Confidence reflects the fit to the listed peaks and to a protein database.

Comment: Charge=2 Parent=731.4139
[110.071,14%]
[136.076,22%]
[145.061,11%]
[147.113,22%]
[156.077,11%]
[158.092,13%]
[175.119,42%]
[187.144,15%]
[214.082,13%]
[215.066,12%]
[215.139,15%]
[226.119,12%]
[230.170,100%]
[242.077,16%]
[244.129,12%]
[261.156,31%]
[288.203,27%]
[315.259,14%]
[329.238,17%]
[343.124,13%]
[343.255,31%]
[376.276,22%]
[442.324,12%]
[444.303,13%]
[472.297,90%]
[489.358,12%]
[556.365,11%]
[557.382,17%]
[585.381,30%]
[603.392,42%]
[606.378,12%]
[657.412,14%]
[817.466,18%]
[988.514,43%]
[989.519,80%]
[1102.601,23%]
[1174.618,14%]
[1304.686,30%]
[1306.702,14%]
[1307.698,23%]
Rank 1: [+229.1629]-NTLTTGVEEIR (35%); else [+229.1629]-M[+15.9949]AASAARGAAALR (10%); else none of these (55%)
Another sequence also explains some of the peaks.
Neutral mass: 1460.813 Da
What each peak is (top candidate):
y_1-NH3 158.092
y_1 175.119
intact tag 230.170
y_2 288.203
b_6 817.466
b_9 1174.618

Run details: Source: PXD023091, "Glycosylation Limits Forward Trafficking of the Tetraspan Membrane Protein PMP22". Organism(s): Homo sapiens. Conditions of this sample: strain: HEK293; material: cell lysate; treatment: anti-myc co-immunoprecipitation (PMP22 bait); extract: anti-myc immunoprecipitate; method: TMT 6-plex, MudPIT LC-MS/MS. Digested with trypsin. Spectra were acquired by HCD fragmentation.